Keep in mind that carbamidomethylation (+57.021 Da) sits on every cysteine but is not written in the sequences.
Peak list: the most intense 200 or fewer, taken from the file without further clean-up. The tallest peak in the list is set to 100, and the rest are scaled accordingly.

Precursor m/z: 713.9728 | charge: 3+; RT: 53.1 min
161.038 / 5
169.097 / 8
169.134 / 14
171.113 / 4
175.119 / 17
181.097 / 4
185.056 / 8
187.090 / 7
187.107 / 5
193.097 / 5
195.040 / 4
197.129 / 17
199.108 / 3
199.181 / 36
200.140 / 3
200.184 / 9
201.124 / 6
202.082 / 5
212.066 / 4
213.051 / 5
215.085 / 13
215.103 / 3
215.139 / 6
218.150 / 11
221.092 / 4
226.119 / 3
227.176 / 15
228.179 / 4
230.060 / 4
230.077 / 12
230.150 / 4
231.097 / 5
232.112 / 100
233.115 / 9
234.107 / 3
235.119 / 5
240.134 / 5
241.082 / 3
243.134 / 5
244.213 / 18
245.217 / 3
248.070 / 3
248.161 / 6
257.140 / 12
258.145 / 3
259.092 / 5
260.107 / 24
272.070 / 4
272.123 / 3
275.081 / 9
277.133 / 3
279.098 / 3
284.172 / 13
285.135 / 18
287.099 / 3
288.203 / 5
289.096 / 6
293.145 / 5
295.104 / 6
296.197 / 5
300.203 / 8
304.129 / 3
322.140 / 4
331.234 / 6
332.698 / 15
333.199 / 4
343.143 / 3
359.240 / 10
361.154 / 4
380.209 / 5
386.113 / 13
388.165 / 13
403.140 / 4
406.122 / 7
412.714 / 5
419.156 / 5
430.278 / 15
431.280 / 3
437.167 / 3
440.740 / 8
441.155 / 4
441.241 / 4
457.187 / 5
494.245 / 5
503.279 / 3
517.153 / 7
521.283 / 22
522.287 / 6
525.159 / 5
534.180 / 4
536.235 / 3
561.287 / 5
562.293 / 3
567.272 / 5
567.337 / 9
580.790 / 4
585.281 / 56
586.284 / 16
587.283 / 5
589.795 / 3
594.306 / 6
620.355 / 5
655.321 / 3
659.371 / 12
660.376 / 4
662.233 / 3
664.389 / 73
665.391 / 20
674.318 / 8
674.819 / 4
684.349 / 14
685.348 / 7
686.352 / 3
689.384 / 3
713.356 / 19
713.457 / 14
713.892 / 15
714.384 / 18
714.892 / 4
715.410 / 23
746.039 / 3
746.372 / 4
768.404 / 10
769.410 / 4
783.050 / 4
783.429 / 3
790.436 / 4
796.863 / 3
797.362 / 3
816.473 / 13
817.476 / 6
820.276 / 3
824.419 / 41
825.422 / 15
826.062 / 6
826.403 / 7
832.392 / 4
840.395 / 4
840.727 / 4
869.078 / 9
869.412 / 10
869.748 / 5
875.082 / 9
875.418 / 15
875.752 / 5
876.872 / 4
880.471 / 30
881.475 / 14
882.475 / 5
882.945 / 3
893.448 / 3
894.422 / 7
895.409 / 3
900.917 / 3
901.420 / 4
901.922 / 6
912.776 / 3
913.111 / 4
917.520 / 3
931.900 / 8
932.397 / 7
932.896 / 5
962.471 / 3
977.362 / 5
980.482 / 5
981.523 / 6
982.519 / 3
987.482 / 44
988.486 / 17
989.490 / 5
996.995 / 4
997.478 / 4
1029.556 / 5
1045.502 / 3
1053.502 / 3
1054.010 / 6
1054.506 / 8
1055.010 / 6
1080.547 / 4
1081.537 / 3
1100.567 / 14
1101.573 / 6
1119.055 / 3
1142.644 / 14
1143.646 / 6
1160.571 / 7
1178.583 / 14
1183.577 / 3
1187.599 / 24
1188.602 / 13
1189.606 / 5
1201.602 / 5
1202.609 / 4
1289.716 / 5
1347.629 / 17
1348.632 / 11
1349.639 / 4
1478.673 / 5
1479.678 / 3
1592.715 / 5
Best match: CVQCNMCSLYCPHAAIR (prob. 0.99)
Modifications: only the fixed ones | Molecular formula: C86H138N28O26S5 | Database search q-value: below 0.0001 | Source protein: pyruvate dehydrogenase (NADP(+)) (EHI_051060, C4LTX6) | Taxon: Entamoeba histolytica | Residues the ladder does not order: C1-V2
Peak assignments: 232.112 [a2], 664.389 [y6], 987.482 [y8], 824.419 [y7], 1187.599 [y10], 260.107 [b2], 665.391 [y6 isotope], 988.486 [y8 isotope], 175.119 [y1], 1347.629 [y11], 430.278 [y4], 825.422 [y7 isotope], 332.698 [y6++], 1100.567 [y9], 284.172 [y5++], 388.165 [b3], 1188.602 [y10 isotope], 1348.632 [y11 isotope], 359.240 [y3], 233.115 [a2 isotope], 275.081 [int CN], 567.337 [y5], 674.318 [y11++], 931.900 [y15-H2O++], 406.122 [int CNM], 932.397 [y15-H2O++ isotope], 1101.573 [y9 isotope], 289.096 [int QC], 201.124 [int SL], 594.306 [y10++], 1592.715 [y13], 1189.606 [y10 2nd isotope], 932.896 [y15-H2O++ 2nd isotope], 494.245 [y8++], 989.490 [y8 2nd isotope], 1478.673 [y12], 288.203 [y2], 235.119 [int PH], 412.714 [y7++], 333.199 [y6++ isotope], 361.154 [int CSL], 230.060 [int CS-H2O], 534.180 [int QCNM], 403.140 [int QCN], 1349.639 [y11 2nd isotope], 674.819 [y11++ isotope], 876.872 [y14++], 662.233 [b5], 248.070 [int CS], 796.863 [y13++], 343.143 [int CSL-H2O], 431.280 [y4 isotope], 1479.678 [y12 isotope], 797.362 [y13++ isotope]
Apparently also in the isolation window: DNGDGTYDVGYTPVVPGM[Oxidation]HK (3+, m/z 713.32): 230.077 [b2], 287.099 [b3], 585.281 [y5], 684.349 [y6], 880.471 [y8], 981.523 [y9], 1201.602 [y11]

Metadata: Derived from Entamoeba histolytica HM-1:IMSS. Sample details: strain: HM-1:IMSS; material: trophozoites; genotype: empty vector (pEhEx-HA mock); treatment: DSP crosslinking; medium: BIS medium; extract: anti-HA co-immunoprecipitation eluate. Protease for the digest: trypsin. Instrument used: Orbitrap Fusion Lumos.